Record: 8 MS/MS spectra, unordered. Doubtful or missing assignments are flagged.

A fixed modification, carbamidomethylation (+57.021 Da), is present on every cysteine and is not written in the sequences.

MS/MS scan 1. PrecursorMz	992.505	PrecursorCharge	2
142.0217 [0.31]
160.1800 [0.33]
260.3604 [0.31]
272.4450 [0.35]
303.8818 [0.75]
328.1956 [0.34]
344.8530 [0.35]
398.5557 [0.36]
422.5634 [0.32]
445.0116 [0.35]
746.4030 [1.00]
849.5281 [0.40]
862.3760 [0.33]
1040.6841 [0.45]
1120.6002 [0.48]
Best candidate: STTGEFAGIGFAVPSNTISK, 60%
Labelled peaks:
142.0217 [0.31] = ?
160.1800 [0.33] = ?
260.3604 [0.31] = ?
272.4450 [0.35] = ?
303.8818 [0.75] = ?
328.1956 [0.34] = ?
344.8530 [0.35] = ?
398.5557 [0.36] = ?
422.5634 [0.32] = ?
445.0116 [0.35] = ?
746.4030 [1.00] = y7
849.5281 [0.40] = ?
862.3760 [0.33] = ?
1040.6841 [0.45] = ?
1120.6002 [0.48] = y11

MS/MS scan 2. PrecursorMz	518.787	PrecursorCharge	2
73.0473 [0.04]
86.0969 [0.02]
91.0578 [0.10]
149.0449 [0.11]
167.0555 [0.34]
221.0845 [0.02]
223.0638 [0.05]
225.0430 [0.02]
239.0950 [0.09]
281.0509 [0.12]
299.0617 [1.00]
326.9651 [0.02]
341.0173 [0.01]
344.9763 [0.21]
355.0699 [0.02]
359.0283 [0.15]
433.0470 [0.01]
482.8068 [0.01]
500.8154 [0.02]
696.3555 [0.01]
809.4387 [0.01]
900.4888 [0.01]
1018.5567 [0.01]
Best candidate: QVLTEYGVK, 90%
Calculated monoisotopic mass: 1035.5601 Da
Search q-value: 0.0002
Labelled peaks:
73.0473 [0.04] = ?
86.0969 [0.02] = imm. L/I
91.0578 [0.10] = ?
149.0449 [0.11] = ?
167.0555 [0.34] = ?
221.0845 [0.02] = ?
223.0638 [0.05] = ?
225.0430 [0.02] = ?
239.0950 [0.09] = ?
281.0509 [0.12] = ?
299.0617 [1.00] = ?
326.9651 [0.02] = ?
341.0173 [0.01] = ?
344.9763 [0.21] = ?
355.0699 [0.02] = ?
359.0283 [0.15] = ?
433.0470 [0.01] = ?
482.8068 [0.01] = ?
500.8154 [0.02] = ?
696.3555 [0.01] = y6
809.4387 [0.01] = y7
900.4888 [0.01] = ?
1018.5567 [0.01] = ?

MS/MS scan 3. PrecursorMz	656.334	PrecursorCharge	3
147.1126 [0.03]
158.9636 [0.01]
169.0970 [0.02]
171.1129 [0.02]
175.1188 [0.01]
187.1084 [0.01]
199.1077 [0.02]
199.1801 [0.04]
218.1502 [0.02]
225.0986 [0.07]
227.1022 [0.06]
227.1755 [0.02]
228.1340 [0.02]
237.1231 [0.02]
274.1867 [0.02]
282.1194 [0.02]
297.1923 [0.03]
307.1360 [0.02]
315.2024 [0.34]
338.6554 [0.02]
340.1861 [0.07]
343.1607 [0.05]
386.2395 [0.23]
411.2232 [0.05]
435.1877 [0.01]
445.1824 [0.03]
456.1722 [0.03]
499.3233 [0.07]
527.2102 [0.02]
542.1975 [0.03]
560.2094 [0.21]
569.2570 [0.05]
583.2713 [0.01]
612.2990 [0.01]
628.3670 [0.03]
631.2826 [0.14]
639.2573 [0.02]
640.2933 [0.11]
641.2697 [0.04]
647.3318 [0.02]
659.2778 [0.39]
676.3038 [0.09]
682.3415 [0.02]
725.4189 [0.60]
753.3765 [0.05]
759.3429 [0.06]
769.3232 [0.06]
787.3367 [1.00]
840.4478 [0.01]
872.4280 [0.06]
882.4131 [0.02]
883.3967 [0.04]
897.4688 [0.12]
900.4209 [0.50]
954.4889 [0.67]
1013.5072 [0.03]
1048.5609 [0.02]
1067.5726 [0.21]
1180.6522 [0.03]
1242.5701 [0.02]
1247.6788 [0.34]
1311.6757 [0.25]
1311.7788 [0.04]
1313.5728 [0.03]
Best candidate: SHGYDVQIIGGDPEIAPAK, 99%
Calculated monoisotopic mass: 1965.9796 Da
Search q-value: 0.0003
Labelled peaks:
147.1126 [0.03] = y1
158.9636 [0.01] = ?
169.0970 [0.02] = internal-AP
171.1129 [0.02] = internal-IG
175.1188 [0.01] = ?
187.1084 [0.01] = ?
199.1077 [0.02] = internal-PE-CO
199.1801 [0.04] = internal-II-CO
218.1502 [0.02] = y2
225.0986 [0.07] = b2
227.1022 [0.06] = internal-PE
227.1755 [0.02] = internal-II
228.1340 [0.02] = internal-VQ
237.1231 [0.02] = ?
274.1867 [0.02] = ?
282.1194 [0.02] = b3
297.1923 [0.03] = y3-H2O
307.1360 [0.02] = ?
315.2024 [0.34] = y3
338.6554 [0.02] = ?
340.1861 [0.07] = internal-PEI
343.1607 [0.05] = internal-DVQ
386.2395 [0.23] = y4
411.2232 [0.05] = internal-PEIA
435.1877 [0.01] = internal-GYDV
445.1824 [0.03] = b4
456.1722 [0.03] = ?
499.3233 [0.07] = y5
527.2102 [0.02] = ?
542.1975 [0.03] = b5-H2O
560.2094 [0.21] = b5
569.2570 [0.05] = ?
583.2713 [0.01] = ?
612.2990 [0.01] = ?
628.3670 [0.03] = y6
631.2826 [0.14] = a6
639.2573 [0.02] = ?
640.2933 [0.11] = ?
641.2697 [0.04] = b6-H2O
647.3318 [0.02] = ?
659.2778 [0.39] = b6
676.3038 [0.09] = ?
682.3415 [0.02] = ?
725.4189 [0.60] = y7
753.3765 [0.05] = ?
759.3429 [0.06] = a7
769.3232 [0.06] = b7-H2O
787.3367 [1.00] = b7
840.4478 [0.01] = y8
872.4280 [0.06] = a8
882.4131 [0.02] = b8-H2O
883.3967 [0.04] = b8-NH3
897.4688 [0.12] = y9
900.4209 [0.50] = b8
954.4889 [0.67] = y10
1013.5072 [0.03] = b9
1048.5609 [0.02] = ?
1067.5726 [0.21] = y11
1180.6522 [0.03] = y12
1242.5701 [0.02] = b12
1247.6788 [0.34] = ?
1311.6757 [0.25] = ?
1311.7788 [0.04] = ?
1313.5728 [0.03] = ?

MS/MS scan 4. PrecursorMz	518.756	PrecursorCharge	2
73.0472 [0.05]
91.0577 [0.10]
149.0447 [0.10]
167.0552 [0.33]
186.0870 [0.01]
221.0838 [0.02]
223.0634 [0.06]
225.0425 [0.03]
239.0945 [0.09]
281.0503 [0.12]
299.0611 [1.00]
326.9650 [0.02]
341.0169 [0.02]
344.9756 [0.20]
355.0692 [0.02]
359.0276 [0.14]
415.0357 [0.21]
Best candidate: GQEYLNANK, 60%
Labelled peaks:
73.0472 [0.05] = ?
91.0577 [0.10] = ?
149.0447 [0.10] = ?
167.0552 [0.33] = ?
186.0870 [0.01] = b2
221.0838 [0.02] = ?
223.0634 [0.06] = ?
225.0425 [0.03] = ?
239.0945 [0.09] = ?
281.0503 [0.12] = ?
299.0611 [1.00] = ?
326.9650 [0.02] = ?
341.0169 [0.02] = ?
344.9756 [0.20] = ?
355.0692 [0.02] = ?
359.0276 [0.14] = ?
415.0357 [0.21] = ?

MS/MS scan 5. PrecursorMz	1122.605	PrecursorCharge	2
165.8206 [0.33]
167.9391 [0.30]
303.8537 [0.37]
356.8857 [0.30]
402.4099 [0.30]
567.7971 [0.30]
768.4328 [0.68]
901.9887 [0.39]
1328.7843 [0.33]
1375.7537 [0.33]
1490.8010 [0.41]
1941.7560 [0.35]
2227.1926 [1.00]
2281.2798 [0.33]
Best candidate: QVVDPSKDFTFVLPIGASAPR, 60%
Labelled peaks:
165.8206 [0.33] = ?
167.9391 [0.30] = ?
303.8537 [0.37] = ?
356.8857 [0.30] = ?
402.4099 [0.30] = ?
567.7971 [0.30] = ?
768.4328 [0.68] = y8
901.9887 [0.39] = y17^2
1328.7843 [0.33] = ?
1375.7537 [0.33] = y13
1490.8010 [0.41] = y14
1941.7560 [0.35] = ?
2227.1926 [1.00] = ?
2281.2798 [0.33] = ?

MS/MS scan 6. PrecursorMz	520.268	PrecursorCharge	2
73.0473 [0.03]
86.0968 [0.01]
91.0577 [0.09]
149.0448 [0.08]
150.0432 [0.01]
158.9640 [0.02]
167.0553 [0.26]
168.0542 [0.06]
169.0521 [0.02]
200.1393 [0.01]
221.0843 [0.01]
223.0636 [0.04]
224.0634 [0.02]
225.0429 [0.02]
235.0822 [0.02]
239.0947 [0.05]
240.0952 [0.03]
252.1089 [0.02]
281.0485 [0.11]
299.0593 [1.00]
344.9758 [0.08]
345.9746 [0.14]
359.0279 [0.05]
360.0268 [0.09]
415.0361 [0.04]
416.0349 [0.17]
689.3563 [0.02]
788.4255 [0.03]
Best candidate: NHVQDALSR, 90%
Calculated monoisotopic mass: 1038.5207 Da
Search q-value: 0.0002
Labelled peaks:
73.0473 [0.03] = ?
86.0968 [0.01] = imm. L/I
91.0577 [0.09] = ?
149.0448 [0.08] = ?
150.0432 [0.01] = ?
158.9640 [0.02] = ?
167.0553 [0.26] = ?
168.0542 [0.06] = ?
169.0521 [0.02] = ?
200.1393 [0.01] = ?
221.0843 [0.01] = ?
223.0636 [0.04] = ?
224.0634 [0.02] = ?
225.0429 [0.02] = ?
235.0822 [0.02] = b2-NH3
239.0947 [0.05] = ?
240.0952 [0.03] = ?
252.1089 [0.02] = b2
281.0485 [0.11] = ?
299.0593 [1.00] = ?
344.9758 [0.08] = ?
345.9746 [0.14] = ?
359.0279 [0.05] = ?
360.0268 [0.09] = ?
415.0361 [0.04] = ?
416.0349 [0.17] = ?
689.3563 [0.02] = y6
788.4255 [0.03] = y7

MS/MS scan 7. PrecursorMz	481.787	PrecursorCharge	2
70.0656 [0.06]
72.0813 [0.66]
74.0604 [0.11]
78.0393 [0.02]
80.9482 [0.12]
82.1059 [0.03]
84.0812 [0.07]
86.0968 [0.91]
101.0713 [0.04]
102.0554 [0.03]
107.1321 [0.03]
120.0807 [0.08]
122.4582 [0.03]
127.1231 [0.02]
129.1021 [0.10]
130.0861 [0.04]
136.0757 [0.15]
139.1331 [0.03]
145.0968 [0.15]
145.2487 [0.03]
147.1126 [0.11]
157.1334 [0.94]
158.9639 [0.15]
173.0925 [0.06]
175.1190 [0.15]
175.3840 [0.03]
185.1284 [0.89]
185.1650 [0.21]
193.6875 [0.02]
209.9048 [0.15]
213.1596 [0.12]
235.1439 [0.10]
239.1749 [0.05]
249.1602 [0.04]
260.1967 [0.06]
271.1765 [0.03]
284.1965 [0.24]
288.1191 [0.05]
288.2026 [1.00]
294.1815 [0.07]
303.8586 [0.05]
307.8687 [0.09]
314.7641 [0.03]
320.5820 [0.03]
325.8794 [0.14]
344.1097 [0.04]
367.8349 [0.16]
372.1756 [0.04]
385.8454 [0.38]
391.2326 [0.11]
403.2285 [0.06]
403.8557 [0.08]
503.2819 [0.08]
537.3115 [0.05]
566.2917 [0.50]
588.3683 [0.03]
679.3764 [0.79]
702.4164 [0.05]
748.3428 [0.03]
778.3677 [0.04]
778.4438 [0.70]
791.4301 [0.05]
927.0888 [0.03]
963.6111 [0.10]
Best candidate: ALVLYDLR, 99%
Calculated monoisotopic mass: 961.5597 Da
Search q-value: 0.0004
Labelled peaks:
70.0656 [0.06] = ?
72.0813 [0.66] = imm. V
74.0604 [0.11] = ?
78.0393 [0.02] = ?
80.9482 [0.12] = ?
82.1059 [0.03] = ?
84.0812 [0.07] = ?
86.0968 [0.91] = imm. L/I
101.0713 [0.04] = ?
102.0554 [0.03] = ?
107.1321 [0.03] = ?
120.0807 [0.08] = ?
122.4582 [0.03] = ?
127.1231 [0.02] = ?
129.1021 [0.10] = ?
130.0861 [0.04] = ?
136.0757 [0.15] = imm. Y
139.1331 [0.03] = ?
145.0968 [0.15] = ?
145.2487 [0.03] = ?
147.1126 [0.11] = ?
157.1334 [0.94] = a2
158.9639 [0.15] = ?
173.0925 [0.06] = ?
175.1190 [0.15] = y1
175.3840 [0.03] = ?
185.1284 [0.89] = b2
185.1650 [0.21] = internal-LV-CO
193.6875 [0.02] = ?
209.9048 [0.15] = ?
213.1596 [0.12] = internal-LV
235.1439 [0.10] = ?
239.1749 [0.05] = ?
249.1602 [0.04] = ?
260.1967 [0.06] = ?
271.1765 [0.03] = y2-NH3
284.1965 [0.24] = b3
288.1191 [0.05] = ?
288.2026 [1.00] = y2
294.1815 [0.07] = ?
303.8586 [0.05] = ?
307.8687 [0.09] = ?
314.7641 [0.03] = ?
320.5820 [0.03] = ?
325.8794 [0.14] = ?
344.1097 [0.04] = ?
367.8349 [0.16] = ?
372.1756 [0.04] = ?
385.8454 [0.38] = ?
391.2326 [0.11] = ?
403.2285 [0.06] = y3
403.8557 [0.08] = ?
503.2819 [0.08] = ?
537.3115 [0.05] = ?
566.2917 [0.50] = y4
588.3683 [0.03] = ?
679.3764 [0.79] = y5
702.4164 [0.05] = ?
748.3428 [0.03] = ?
778.3677 [0.04] = ?
778.4438 [0.70] = y6
791.4301 [0.05] = ?
927.0888 [0.03] = ?
963.6111 [0.10] = ?

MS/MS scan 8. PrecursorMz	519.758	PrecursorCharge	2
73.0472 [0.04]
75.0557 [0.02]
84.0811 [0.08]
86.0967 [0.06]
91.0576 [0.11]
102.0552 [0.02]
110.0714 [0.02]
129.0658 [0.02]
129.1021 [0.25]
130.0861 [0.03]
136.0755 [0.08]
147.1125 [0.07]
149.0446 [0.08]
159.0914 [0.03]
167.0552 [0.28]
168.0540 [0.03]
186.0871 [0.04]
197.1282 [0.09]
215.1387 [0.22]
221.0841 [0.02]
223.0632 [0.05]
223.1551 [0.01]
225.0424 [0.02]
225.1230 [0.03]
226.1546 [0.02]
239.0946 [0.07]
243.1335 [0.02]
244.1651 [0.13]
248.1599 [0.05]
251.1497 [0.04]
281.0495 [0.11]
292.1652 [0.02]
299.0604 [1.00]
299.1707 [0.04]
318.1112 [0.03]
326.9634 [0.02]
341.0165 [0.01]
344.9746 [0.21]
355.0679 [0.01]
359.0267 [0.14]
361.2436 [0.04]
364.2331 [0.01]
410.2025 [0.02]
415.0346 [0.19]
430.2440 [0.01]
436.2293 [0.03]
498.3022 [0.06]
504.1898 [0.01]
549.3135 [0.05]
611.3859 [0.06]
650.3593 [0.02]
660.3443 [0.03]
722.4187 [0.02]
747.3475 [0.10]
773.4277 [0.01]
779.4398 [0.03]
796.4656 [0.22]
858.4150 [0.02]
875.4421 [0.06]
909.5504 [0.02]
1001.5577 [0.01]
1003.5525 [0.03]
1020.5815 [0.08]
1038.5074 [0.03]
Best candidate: YKDMAWPK, 90%
Calculated monoisotopic mass: 1037.5004 Da
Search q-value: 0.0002
Labelled peaks:
73.0472 [0.04] = ?
75.0557 [0.02] = ?
84.0811 [0.08] = imm. K-NH3
86.0967 [0.06] = ?
91.0576 [0.11] = ?
102.0552 [0.02] = ?
110.0714 [0.02] = ?
129.0658 [0.02] = ?
129.1021 [0.25] = y1-H2O
130.0861 [0.03] = y1-NH3
136.0755 [0.08] = imm. Y
147.1125 [0.07] = y1
149.0446 [0.08] = ?
159.0914 [0.03] = imm. W
167.0552 [0.28] = ?
168.0540 [0.03] = ?
186.0871 [0.04] = ?
197.1282 [0.09] = ?
215.1387 [0.22] = ?
221.0841 [0.02] = ?
223.0632 [0.05] = ?
223.1551 [0.01] = ?
225.0424 [0.02] = ?
225.1230 [0.03] = ?
226.1546 [0.02] = y2-H2O
239.0946 [0.07] = ?
243.1335 [0.02] = ?
244.1651 [0.13] = y2
248.1599 [0.05] = ?
251.1497 [0.04] = ?
281.0495 [0.11] = ?
292.1652 [0.02] = b2
299.0604 [1.00] = ?
299.1707 [0.04] = ?
318.1112 [0.03] = ?
326.9634 [0.02] = ?
341.0165 [0.01] = ?
344.9746 [0.21] = ?
355.0679 [0.01] = ?
359.0267 [0.14] = ?
361.2436 [0.04] = ?
364.2331 [0.01] = ?
410.2025 [0.02] = ?
415.0346 [0.19] = ?
430.2440 [0.01] = y3
436.2293 [0.03] = ?
498.3022 [0.06] = ?
504.1898 [0.01] = ?
549.3135 [0.05] = ?
611.3859 [0.06] = ?
650.3593 [0.02] = ?
660.3443 [0.03] = ?
722.4187 [0.02] = ?
747.3475 [0.10] = y6
773.4277 [0.01] = ?
779.4398 [0.03] = ?
796.4656 [0.22] = ?
858.4150 [0.02] = y7-NH3
875.4421 [0.06] = y7
909.5504 [0.02] = ?
1001.5577 [0.01] = ?
1003.5525 [0.03] = ?
1020.5815 [0.08] = ?
1038.5074 [0.03] = p

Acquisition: Species: Nitrososphaera viennensis EN76. Digestion was done with trypsin. Instrument | Q Exactive HF. Fragment peaks have been charge-reduced to 1+ wherever their charge could be determined.